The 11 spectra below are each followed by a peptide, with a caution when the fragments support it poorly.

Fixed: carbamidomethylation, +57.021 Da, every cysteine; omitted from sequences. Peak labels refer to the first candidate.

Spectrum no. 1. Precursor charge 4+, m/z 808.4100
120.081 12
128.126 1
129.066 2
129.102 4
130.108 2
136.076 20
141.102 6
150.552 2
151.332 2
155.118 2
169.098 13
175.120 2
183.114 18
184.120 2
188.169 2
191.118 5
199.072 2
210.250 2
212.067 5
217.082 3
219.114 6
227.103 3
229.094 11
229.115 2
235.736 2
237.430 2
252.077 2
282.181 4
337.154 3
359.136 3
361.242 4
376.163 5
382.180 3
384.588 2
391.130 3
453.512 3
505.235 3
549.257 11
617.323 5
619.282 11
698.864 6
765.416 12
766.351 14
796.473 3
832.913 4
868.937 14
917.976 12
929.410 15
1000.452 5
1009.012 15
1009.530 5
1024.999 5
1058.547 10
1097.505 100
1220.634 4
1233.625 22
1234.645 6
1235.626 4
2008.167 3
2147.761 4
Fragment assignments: 120.081 Imm-F, 136.076 Imm-Y, 141.102 int PA-CO, 169.098 int PA, 175.120 y1, 191.118 int AF-CO, 219.114 int AF, 382.180 int AYF, 505.235 y4, 549.257 y9^2+, 619.282 y5, 766.351 y6, 929.410 y7, 1000.452 y8, 1009.530 b19-NH3^2+, 1097.505 y9
Suggested sequence: (ac)-LKETAEAFLGHPVTNAVITVPAYFNDSQR
Match probability: 0.90
PTMs: acetylation on the N-terminus
Error: -9.2 ppm
Order not fixed by the main ion series: L1-V20, D26-Q28

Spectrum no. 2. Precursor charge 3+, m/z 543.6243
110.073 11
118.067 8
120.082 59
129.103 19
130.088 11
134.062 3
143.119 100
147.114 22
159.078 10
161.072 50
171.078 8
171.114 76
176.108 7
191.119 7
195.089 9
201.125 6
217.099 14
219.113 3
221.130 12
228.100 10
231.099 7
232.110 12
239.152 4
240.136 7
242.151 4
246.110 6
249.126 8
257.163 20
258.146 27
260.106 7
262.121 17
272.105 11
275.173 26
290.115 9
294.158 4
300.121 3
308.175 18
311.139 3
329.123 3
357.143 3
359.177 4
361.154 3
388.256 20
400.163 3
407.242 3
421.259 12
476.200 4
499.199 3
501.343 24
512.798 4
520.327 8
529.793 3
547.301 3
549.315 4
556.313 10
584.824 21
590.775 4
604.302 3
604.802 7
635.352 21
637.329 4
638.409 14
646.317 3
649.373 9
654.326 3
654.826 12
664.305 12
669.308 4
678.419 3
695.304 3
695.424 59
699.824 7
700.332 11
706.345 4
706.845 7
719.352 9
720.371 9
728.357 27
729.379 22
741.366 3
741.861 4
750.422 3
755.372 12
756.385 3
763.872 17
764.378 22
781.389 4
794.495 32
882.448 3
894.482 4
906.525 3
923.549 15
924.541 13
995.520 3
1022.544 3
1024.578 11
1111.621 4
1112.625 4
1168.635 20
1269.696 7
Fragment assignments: 110.073 Imm-H, 120.082 Imm-F, 129.103 y1-H2O, 130.088 y1-NH3, 147.114 y1, 228.100 int TGS-H2O, 246.110 int TGS, 257.163 y2-H2O, 258.146 y2-NH3, 275.173 y2, 294.158 int VGH, 308.175 int GHL, 388.256 y3, 407.242 int VGHL, 421.259 int GHLI, 501.343 y4, 512.798 y9^2+, 556.313 y10^2+, 584.824 y11^2+, 635.352 y12^2+, 638.409 y5, 695.424 y6, 706.345 b7, 794.495 y7, 923.549 y8, 1024.578 y9, 1111.621 y10, 1112.625 y10 isotope, 1168.635 y11, 1269.696 y12
Suggested sequence: (ac)-VAFTGSTEVGHLIQK
Match probability: 0.90
PTMs: acetylation on the N-terminus
Error: -3.6 ppm
Order not fixed by the main ion series: V1-F3

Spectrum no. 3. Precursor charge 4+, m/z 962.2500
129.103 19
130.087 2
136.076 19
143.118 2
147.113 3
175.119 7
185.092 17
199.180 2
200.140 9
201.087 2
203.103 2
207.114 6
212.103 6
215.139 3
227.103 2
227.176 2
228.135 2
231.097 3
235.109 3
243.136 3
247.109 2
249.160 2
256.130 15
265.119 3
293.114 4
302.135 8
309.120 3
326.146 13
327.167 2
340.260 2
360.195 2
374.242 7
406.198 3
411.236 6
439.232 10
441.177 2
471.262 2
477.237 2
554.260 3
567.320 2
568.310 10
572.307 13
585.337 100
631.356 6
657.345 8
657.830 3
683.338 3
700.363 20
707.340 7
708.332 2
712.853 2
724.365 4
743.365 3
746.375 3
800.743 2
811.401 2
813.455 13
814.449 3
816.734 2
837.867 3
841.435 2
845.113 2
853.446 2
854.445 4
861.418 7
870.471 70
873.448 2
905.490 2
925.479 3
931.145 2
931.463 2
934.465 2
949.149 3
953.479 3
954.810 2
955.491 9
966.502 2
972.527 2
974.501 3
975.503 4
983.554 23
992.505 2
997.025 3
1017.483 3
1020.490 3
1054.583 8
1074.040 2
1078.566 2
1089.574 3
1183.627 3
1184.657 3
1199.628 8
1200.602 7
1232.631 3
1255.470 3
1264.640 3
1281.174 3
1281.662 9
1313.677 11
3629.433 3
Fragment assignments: 129.103 y1-H2O, 130.087 y1-NH3, 136.076 Imm-Y, 147.113 y1, 200.140 b2, 201.087 int EA, 203.103 int TE-CO, 207.114 int AY-CO, 212.103 int PN, 215.139 int EL-CO, 228.135 int NI, 231.097 int TE, 235.109 int AY, 243.136 int EL, 247.109 int YT-H2O, 265.119 int YT, 293.114 int YE, 302.135 int TEA, 326.146 int PNN, 374.242 y3, 406.198 int YEL, 439.232 int PNNI, 441.177 int DPNN, 471.262 y4-NH3, 477.237 int LAYE, 568.310 y5-NH3, 572.307 b5, 585.337 y5, 683.338 y6-NH3, 700.363 y6, 724.365 y13^2+, 743.365 b7, 813.455 y7, 853.446 b8-H2O, 854.445 b22^3+, 870.471 y8, 925.479 b9-NH3, 931.145 b24^3+, 953.479 y17-H2O^2+, 954.810 b25^3+, 983.554 y9, 992.505 b26^3+, 997.025 b18^2+, 1054.583 y10, 1078.566 b19^2+, 1089.574 b10, 1183.627 y11, 1199.628 b21^2+, 1281.174 b22^2+
Suggested sequence: AKKEDGNKAFKEGNYKLAYELYTEALGIDPNNIK via the M+1 peak
Match probability: 0.90
PTMs: none
Order not fixed by the main ion series: A1-K2, K3-D5, G6-N7, K8-F10, K11-A18, E20-L21, P30-N31, N32-I33

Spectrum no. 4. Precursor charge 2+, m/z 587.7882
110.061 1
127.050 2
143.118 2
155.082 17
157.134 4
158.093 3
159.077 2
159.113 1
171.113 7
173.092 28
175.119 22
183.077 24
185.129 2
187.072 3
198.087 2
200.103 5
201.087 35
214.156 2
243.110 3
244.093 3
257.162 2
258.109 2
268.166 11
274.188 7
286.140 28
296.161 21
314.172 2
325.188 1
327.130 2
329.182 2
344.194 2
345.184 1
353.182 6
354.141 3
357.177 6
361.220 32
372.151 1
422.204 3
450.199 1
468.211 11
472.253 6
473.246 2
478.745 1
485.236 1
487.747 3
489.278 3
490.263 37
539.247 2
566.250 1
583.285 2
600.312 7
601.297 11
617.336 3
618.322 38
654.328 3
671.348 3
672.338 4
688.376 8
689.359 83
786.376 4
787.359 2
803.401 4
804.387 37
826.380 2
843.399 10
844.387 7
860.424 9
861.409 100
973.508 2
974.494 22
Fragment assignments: 143.118 int LG-CO, 157.134 int AL-CO, 158.093 y1-NH3, 159.077 int DA-CO, 171.113 int LG, 173.092 a2, 175.119 y1, 183.077 b2-H2O, 185.129 int AL, 187.072 int DA, 200.103 int AQ, 201.087 b2, 244.093 int GDA, 257.162 y2-NH3, 258.109 int QQ(deam), 274.188 y2, 286.140 int LGD, 296.161 b3-H2O, 314.172 b3, 344.194 y3-NH3, 345.184 y6^2+, 353.182 b4-H2O, 357.177 int ALGD, 361.220 y3, 372.151 int GDAQ, 422.204 y8-H2O^2+, 468.211 b5-H2O, 472.253 y4-H2O, 478.745 y9-H2O^2+, 487.747 y9^2+, 490.263 y4, 539.247 b6-H2O, 600.312 y5-H2O, 601.297 y5-NH3, 618.322 y5, 671.348 y6-H2O, 672.338 y6-NH3, 689.359 y6, 786.376 y7-H2O, 787.359 y7-NH3, 804.387 y7, 843.399 y8-H2O, 844.387 y8-NH3, 861.409 y8, 974.494 y9
Suggested sequence: EALGDAQQ(deam)SVR
Match probability: 0.95
PTMs: deamidation on Q8
Error: -0.6 ppm
Order not fixed by the main ion series: E1-A2

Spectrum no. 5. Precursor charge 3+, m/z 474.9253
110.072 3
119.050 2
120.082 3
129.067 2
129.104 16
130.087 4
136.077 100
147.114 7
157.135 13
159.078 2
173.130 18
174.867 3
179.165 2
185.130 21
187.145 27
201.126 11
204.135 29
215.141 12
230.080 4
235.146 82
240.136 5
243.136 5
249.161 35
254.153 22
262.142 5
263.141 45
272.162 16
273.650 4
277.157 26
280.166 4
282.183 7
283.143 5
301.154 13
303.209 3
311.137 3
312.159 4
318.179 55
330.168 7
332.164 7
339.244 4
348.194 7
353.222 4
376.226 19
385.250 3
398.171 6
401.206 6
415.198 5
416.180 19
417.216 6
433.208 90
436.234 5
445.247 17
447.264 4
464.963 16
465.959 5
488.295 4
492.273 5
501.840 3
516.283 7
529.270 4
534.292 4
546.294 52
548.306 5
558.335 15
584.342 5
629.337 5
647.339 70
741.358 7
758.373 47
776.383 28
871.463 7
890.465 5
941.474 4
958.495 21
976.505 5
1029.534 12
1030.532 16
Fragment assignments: 129.104 y1-H2O, 130.087 y1-NH3, 136.077 Imm-Y, 147.114 y1, 157.135 int LA-CO, 159.078 int AS, 173.130 int SL-CO, 185.130 int LA, 187.145 int TL-CO, 201.126 int SL, 204.135 y2, 215.141 int TL, 230.080 int DN, 235.146 a2, 243.136 int LE, 249.161 int YL-CO, 254.153 int LAS-H2O, 263.141 b2, 272.162 int LAS, 273.650 y5^2+, 277.157 int YL, 301.154 y3-NH3, 312.159 int SLE-H2O, 318.179 y3, 330.168 int SLE, 348.194 int YLA, 376.226 b3, 385.250 int LASL, 401.206 int ASLE, 415.198 y4-H2O, 416.180 y4-NH3, 433.208 y4, 436.234 y8-H2O^2+, 447.264 b4, 516.283 b5-H2O, 529.270 y5-NH3, 534.292 b5, 546.294 y5, 629.337 y6-H2O, 647.339 y6, 758.373 y7-H2O, 776.383 y7, 871.463 y8-H2O, 958.495 y9-H2O, 976.505 y9, 1029.534 y10-H2O
Suggested sequence: VYLASLETLDNGK
Match probability: 0.99
PTMs: none
Error: +9.7 ppm
Order not fixed by the main ion series: V1-Y2

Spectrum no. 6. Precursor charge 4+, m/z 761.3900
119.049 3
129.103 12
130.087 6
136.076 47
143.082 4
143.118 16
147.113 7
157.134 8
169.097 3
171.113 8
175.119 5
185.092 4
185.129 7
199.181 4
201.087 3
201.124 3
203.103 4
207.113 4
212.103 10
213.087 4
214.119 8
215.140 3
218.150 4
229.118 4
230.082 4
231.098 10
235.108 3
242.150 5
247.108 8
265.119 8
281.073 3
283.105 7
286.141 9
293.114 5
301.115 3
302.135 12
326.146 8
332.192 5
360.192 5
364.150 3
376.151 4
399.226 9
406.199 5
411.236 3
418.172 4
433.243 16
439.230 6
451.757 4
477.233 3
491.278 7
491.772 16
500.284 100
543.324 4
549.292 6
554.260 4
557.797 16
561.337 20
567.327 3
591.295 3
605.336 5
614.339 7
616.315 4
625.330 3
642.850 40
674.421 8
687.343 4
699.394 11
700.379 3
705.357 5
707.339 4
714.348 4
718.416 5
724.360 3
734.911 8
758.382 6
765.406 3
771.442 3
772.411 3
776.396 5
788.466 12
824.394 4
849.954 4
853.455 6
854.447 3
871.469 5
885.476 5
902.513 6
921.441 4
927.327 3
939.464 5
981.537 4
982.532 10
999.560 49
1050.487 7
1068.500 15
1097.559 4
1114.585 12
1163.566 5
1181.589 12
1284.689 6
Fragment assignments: 129.103 y1-H2O, 130.087 y1-NH3, 136.076 Imm-Y, 143.118 int LG-CO, 147.113 y1, 157.134 int LA-CO, 171.113 int LG, 185.092 int DP-CO, 185.129 int LA, 201.087 int EA, 201.124 y2-NH3, 203.103 int TE-CO, 207.113 int AY-CO, 212.103 int PN, 213.087 int DP, 218.150 y2, 229.118 int ID, 231.098 int TE, 235.108 int AY, 242.150 int ALG, 247.108 int YT-H2O, 265.119 int YT, 283.105 b3-H2O, 286.141 int GID, 293.114 int YE, 301.115 b3, 302.135 int TEA, 326.146 int PNN, 332.192 y3, 364.150 int AYE, 399.226 int LGID, 406.199 int YEL, 433.243 y4, 439.230 int PNNI, 451.757 y8^2+, 477.233 int LAYE, 491.278 y9-H2O^2+, 491.772 y9-NH3^2+, 500.284 y9^2+, 543.324 y5-H2O, 557.797 y10^2+, 561.337 y5, 567.327 int PNNIK, 591.295 b10^2+, 605.336 y11-H2O^2+, 614.339 y11^2+, 642.850 y12^2+, 674.421 y6, 687.343 b6-H2O, 699.394 y13^2+, 705.357 b6, 714.348 b12-H2O^2+, 734.911 y14^2+, 758.382 b7-H2O, 771.442 y7-NH3, 776.396 b7, 788.466 y7, 849.954 y16^2+, 885.476 y8-NH3, 902.513 y8, 921.441 b8-H2O, 939.464 b8, 982.532 y9-NH3, 999.560 y9, 1050.487 b9-H2O, 1068.500 b9, 1097.559 y10-NH3, 1114.585 y10, 1163.566 b10-H2O, 1181.589 b10, 1284.689 y12
Suggested sequence: EGNYKLAYELYTEALGIDPNNIKTNAK
Match probability: 0.99
PTMs: none
Error: -1.2 ppm
Order not fixed by the main ion series: E1-N3, Y4-L6, T12-E13

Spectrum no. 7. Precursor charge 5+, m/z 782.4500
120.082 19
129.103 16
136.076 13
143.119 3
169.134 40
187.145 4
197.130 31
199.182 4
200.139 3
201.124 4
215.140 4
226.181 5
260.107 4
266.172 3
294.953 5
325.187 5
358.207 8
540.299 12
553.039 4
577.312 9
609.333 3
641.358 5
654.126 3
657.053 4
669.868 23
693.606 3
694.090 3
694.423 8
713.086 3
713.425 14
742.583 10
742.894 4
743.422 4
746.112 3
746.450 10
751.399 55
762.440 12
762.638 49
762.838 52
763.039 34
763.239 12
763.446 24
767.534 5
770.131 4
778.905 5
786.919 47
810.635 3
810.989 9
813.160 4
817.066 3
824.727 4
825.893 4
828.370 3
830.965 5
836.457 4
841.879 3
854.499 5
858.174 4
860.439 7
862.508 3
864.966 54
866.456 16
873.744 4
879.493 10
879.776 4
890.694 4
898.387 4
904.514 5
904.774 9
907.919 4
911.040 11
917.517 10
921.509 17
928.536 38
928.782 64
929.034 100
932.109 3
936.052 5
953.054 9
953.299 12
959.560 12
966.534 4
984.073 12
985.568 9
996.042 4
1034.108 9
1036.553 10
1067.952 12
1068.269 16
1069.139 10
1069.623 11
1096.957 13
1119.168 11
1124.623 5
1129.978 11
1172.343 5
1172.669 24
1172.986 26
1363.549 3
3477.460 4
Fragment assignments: 120.082 Imm-F, 136.076 Imm-Y, 169.134 a2, 197.130 b2, 641.358 y10^2+, 669.868 y11^2+, 742.894 y12-NH3^2+, 746.450 b21^3+, 751.399 y12^2+, 762.638 y34^5+, 762.838 y34^5+ isotope, 763.039 y34^5+ 2nd isotope, 763.239 y34^5+ 3rd isotope, 786.919 y13^2+, 836.457 y14^2+, 864.966 y15^2+, 921.509 y16^2+, 1034.108 b19^2+, 1119.168 b21^2+, 1172.669 y31^3+
Suggested sequence: VPPVQ(deam)VSPLIKLGRYSALFLGVAYGATRYNYLKPR
Match probability: 0.80
Other candidates: VPPVQVSPLIKLGRYSALFLGVAYGATRYNYLKPR via the M+1 peak, 0.10

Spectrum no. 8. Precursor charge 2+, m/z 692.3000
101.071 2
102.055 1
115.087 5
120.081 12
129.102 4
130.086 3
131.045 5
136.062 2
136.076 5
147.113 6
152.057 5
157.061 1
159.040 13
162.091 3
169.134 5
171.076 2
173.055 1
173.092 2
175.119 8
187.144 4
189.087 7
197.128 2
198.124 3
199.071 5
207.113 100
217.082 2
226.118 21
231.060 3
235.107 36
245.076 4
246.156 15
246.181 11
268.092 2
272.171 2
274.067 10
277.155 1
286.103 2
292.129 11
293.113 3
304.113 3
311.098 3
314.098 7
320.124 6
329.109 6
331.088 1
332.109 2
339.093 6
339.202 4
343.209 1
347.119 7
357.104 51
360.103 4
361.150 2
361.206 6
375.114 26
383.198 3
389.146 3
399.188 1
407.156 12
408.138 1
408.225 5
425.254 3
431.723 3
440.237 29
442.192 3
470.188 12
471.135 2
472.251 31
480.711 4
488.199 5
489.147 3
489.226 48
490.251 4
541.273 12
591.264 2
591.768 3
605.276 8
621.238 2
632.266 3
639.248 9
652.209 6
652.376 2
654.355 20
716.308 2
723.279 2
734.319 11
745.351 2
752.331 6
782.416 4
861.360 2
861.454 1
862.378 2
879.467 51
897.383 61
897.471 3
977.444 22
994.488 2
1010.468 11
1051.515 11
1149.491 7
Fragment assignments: 102.055 Imm-E, 129.102 y1-H2O, 130.086 y1-NH3, 136.076 Imm-Y, 147.113 y1, 245.076 a2, 246.181 y2, 361.206 y3, 490.251 y4, 605.276 y5, 716.308 y6-H2O, 734.319 y6, 897.383 y7, 1010.468 y8
Suggested sequence: (ac)-DDTIYEDEDVK
Match probability: 0.90
PTMs: acetylation on the N-terminus
Error: +9.3 ppm
Order not fixed by the main ion series: D1-T3

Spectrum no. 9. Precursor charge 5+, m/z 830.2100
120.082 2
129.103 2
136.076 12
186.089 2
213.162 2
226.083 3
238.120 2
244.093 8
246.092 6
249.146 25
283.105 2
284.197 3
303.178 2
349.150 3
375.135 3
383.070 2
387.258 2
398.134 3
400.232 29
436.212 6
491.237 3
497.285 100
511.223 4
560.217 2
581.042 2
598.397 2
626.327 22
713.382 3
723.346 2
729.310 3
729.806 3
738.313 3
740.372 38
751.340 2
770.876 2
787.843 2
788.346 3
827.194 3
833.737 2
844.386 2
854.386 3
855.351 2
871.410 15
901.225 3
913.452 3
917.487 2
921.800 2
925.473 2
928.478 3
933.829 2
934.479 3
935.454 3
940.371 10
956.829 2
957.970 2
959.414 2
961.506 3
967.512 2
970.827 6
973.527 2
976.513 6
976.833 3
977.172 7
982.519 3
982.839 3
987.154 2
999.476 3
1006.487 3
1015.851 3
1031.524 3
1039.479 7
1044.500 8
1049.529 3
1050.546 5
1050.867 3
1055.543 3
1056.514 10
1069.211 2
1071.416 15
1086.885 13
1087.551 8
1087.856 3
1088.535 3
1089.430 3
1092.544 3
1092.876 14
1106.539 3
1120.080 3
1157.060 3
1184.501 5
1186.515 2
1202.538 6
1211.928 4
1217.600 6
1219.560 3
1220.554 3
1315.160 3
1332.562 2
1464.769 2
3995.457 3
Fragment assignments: 136.076 Imm-Y, 186.089 int GQ, 213.162 int VI, 226.083 int NE-H2O, 244.093 int NE, 246.092 int MN, 249.146 y5^2+, 283.105 b3-H2O, 284.197 int VAL, 303.178 y3, 349.150 int YGQ, 375.135 int MNE, 398.134 b4-H2O, 400.232 y4, 436.212 y8^2+, 491.237 y9-H2O^2+, 497.285 y5, 511.223 b5-H2O, 626.327 y6, 723.346 y7-NH3, 729.310 b13-H2O^2+, 729.806 b13-NH3^2+, 738.313 b13^2+, 740.372 y7, 787.843 b14^2+, 788.346 b14^2+ isotope, 844.386 b15^2+, 854.386 y8-NH3, 871.410 y8, 940.371 b8-H2O, 976.833 b27^3+, 977.172 b27^3+ isotope, 982.519 y28^3+, 999.476 y9, 1039.479 y10-NH3, 1071.416 b9-H2O, 1089.430 b9, 1092.876 b30^3+, 1157.060 b21-H2O^2+, 1184.501 b10-H2O, 1202.538 b10, 1217.600 b33^3+, 1219.560 y11, 1220.554 y11 isotope, 1464.769 y28-NH3^2+
Suggested sequence: EGNDLYHEMIESGVIN(deam)LKDATSKVALVYGQMNEPPGAR
Match probability: 0.70
Other candidates: EGNDLYHEMIESGVINLKDATSKVALVYGQMNEPPGAR via the M+1 peak, 0.15

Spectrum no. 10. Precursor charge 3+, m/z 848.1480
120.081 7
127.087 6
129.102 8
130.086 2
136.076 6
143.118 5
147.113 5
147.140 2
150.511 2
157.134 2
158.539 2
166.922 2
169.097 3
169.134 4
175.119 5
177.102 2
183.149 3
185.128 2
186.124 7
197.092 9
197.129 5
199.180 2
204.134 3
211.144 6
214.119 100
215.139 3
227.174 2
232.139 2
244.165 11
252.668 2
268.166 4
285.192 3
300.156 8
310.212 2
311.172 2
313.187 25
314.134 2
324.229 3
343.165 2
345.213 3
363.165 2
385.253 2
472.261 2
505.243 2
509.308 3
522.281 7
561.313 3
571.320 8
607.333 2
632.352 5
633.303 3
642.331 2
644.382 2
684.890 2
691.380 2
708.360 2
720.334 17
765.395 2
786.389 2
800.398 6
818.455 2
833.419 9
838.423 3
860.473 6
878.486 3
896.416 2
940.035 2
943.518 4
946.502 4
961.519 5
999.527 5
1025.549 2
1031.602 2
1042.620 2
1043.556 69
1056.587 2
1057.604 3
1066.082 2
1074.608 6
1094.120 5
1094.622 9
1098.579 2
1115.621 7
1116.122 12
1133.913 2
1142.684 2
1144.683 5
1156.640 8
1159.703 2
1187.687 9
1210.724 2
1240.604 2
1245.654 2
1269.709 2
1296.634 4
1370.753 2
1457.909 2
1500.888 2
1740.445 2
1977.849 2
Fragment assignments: 129.102 y1-H2O, 130.086 y1-NH3, 147.113 y1, 169.134 int VP-CO, 183.149 int IP-CO, 186.124 a2, 197.092 b2-NH3, 197.129 int VP, 199.180 int II-CO, 211.144 int IP, 214.119 b2, 215.139 int TI, 227.174 int II, 244.165 y2, 285.192 a3, 310.212 int PVI, 311.172 int NVP, 313.187 b3, 324.229 int IIP, 345.213 y3, 505.243 y4, 509.308 b5, 522.281 y9^2+, 561.313 int PVIGGH, 633.303 y5, 684.890 b14-H2O^2+, 720.334 y6, 833.419 y7, 946.502 y8, 1025.549 y9-H2O, 1043.556 y9, 1115.621 y21^2+, 1116.122 y21^2+ isotope, 1156.640 y10
Suggested sequence: VNVPVIGGHAGK(carb)TIIPLISQCTPK
Match probability: 0.99
PTMs: carbamylation on K12
Error: +4.7 ppm
Order not fixed by the main ion series: V1-N2, P4-V5, I6-I14

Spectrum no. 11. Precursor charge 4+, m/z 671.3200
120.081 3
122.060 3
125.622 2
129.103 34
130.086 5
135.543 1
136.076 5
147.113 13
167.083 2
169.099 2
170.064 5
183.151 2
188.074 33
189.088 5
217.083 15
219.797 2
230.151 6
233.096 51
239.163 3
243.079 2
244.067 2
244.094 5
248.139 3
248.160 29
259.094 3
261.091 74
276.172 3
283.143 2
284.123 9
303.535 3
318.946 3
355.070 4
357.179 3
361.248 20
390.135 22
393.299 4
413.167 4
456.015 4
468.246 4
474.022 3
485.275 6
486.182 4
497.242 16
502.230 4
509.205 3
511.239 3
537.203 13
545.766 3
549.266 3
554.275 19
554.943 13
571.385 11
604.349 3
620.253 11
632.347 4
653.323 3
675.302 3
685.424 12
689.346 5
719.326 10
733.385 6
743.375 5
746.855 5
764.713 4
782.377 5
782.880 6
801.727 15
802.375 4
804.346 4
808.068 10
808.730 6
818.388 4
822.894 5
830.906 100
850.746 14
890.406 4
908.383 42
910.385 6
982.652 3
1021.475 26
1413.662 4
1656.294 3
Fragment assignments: 120.081 Imm-F, 129.103 y1-H2O, 130.086 y1-NH3, 147.113 y1, 233.096 a2, 243.079 b2-H2O, 244.094 int DQ, 259.094 int EE, 261.091 b2, 276.172 int FK, 284.123 int PAD, 390.135 b3, 413.167 int PADE, 502.230 b8-H2O^2+, 509.205 a4, 511.239 b8^2+, 537.203 b4, 554.275 y14^3+, 689.346 y11^2+, 746.855 y12^2+, 764.713 y19^3+, 782.377 y13^2+, 782.880 y13^2+ isotope, 830.906 y14^2+, 850.746 y21^3+, 908.383 b7, 1021.475 b8
Suggested sequence: MEEFKDQLPADECNKLKEEISK via the M+1 peak
Match probability: 0.90
PTMs: only the fixed ones
Order not fixed by the main ion series: K5-Q7, E12-S21

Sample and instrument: The sample derives from Homo sapiens. The sample was digested using trypsin. Precursor fragmentation: HCD.